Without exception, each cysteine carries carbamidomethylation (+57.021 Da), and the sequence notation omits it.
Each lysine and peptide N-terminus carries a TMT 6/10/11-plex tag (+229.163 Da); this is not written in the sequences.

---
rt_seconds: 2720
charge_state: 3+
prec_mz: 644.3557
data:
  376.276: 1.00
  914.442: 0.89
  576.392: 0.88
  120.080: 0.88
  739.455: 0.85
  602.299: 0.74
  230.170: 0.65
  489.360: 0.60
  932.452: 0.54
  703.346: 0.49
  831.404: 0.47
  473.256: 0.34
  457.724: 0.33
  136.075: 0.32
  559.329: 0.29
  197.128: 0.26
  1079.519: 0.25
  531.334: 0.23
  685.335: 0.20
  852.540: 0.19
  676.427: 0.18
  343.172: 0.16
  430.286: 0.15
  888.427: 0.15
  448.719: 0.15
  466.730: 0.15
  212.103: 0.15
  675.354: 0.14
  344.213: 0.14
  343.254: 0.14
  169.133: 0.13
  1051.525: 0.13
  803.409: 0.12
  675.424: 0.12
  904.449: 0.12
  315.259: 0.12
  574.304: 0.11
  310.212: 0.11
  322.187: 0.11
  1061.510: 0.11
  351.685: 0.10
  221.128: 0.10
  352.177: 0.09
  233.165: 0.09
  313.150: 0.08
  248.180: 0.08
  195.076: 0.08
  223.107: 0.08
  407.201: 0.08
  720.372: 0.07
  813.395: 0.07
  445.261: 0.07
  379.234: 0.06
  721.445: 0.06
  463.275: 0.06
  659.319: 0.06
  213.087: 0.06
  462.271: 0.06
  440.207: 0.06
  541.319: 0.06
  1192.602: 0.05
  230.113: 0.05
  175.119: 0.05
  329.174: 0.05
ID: NEETQTFIYSLK, 0.99
Modifications: only the fixed ones
Monoisotopic mass: 1930.0453 Da
Error: -0.0 ppm
Cleavages seen: 11 of 11
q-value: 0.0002
Neutral mass: 1930.045 Da
Stretches of unproven order: none
Peaks accounted for:
| m/z | ion |
|---|---|
| 120.080 | imm F |
| 136.075 | imm Y |
| 212.103 | internal-TQ-H2O |
| 230.113 | internal-TQ |
| 230.170 | intact tag |
| 344.213 | b1 |
| 376.276 | y1 |
| 445.261 | a2 |
| 473.256 | b2 |
| 489.360 | y2 |
| 574.304 | a3 |
| 576.392 | y3 |
| 602.299 | b3 |
| 675.354 | a4 |
| 685.335 | b4-H2O |
| 703.346 | b4 |
| 721.445 | y4-H2O |
| 739.455 | y4 |
| 803.409 | a5 |
| 813.395 | b5-H2O |
| 831.404 | b5 |
| 852.540 | y5 |
| 914.442 | b6-H2O |
| 932.452 | b6 |
| 1051.525 | a7 |
| 1061.510 | b7-H2O |
| 1079.519 | b7 |
| 1192.602 | b8 |

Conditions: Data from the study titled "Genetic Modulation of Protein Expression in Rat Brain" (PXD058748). The biological source of the sample is Rattus norvegicus. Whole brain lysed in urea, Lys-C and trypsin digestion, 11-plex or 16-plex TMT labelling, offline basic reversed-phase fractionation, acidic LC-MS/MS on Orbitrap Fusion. The sample: material: whole brain. enzyme=trypsin. Data were collected with HCD fragmentation on Orbitrap Fusion.